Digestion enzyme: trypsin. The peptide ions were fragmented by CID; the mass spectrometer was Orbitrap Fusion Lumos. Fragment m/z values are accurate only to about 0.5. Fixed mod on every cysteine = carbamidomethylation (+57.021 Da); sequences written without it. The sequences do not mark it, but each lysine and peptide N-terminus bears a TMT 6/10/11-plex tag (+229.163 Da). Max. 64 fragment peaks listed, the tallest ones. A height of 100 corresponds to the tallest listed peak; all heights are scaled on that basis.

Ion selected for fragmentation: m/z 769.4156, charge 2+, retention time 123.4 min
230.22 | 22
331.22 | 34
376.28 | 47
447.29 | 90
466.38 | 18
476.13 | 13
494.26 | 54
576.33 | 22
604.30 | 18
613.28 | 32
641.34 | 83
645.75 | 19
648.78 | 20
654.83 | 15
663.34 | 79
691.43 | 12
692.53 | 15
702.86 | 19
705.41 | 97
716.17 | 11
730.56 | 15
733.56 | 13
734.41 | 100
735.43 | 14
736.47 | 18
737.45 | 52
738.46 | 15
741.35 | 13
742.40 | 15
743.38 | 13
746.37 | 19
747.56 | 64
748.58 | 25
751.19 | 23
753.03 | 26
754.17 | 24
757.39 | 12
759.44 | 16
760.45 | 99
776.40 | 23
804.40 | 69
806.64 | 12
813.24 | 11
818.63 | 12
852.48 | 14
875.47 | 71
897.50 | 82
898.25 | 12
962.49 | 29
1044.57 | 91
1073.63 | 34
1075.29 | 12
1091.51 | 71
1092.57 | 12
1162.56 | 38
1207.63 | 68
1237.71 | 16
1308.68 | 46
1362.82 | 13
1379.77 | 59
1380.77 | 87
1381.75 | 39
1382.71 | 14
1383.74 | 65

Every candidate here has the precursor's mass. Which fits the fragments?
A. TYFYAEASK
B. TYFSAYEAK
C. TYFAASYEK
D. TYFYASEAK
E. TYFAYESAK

Choose D, TYFYASEAK. In terms of matched b and y ions, the counts are 14 for A, 13 for B, 9 for C, 17 for D and 13 for E.

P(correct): 99%
What each peak is:
| m/z | ion |
|---|---|
| 376.28 | y1 |
| 447.29 | y2 |
| 576.33 | y3 |
| 663.34 | y4 |
| 734.41 | y5 |
| 897.50 | y6 |
| 1044.57 | y7 |
| 1207.63 | y8 |
| 604.30 | y8^2 |
| 331.22 | b1 |
| 494.26 | b2 |
| 641.34 | b3 |
| 804.40 | b4 |
| 875.47 | b5 |
| 962.49 | b6 |
| 1091.51 | b7 |
| 1162.56 | b8 |
| 466.38 | a2 |
| 613.28 | a3 |
| 776.40 | a4 |
| 760.45 | precursor-18^2 |
| 735.43 | y5+i |
| 1092.57 | b7+i |